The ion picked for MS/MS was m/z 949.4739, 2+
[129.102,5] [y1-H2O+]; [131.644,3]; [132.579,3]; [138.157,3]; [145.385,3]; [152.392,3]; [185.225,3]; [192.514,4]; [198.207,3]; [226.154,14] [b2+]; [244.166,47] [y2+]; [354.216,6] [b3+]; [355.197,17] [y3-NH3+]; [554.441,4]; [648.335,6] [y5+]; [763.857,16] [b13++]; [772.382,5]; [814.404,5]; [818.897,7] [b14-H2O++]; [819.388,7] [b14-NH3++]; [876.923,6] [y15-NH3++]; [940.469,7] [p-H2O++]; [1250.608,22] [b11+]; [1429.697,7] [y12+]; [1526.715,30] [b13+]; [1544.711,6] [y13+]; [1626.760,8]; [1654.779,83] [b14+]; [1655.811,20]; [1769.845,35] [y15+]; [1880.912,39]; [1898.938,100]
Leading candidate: KPQDNLRPEGDFEQPK
Certainty: high
Formula: C82H128N24O28; Mass error: +0.1 ppm; Backbone bonds with an ion: 7 of 15

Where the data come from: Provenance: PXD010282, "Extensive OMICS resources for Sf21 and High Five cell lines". The study covers Spodoptera frugiperda and Trichoplusia ni. Experimental condition: strain: High Five; material: cells; extract: tryptic peptides, high pH reversed-phase prefractionated; method: MaxQuant Andromeda peak list, HCD FTMS. For digestion, trypsin was used. Note that fragments of known charge are reported as if singly charged.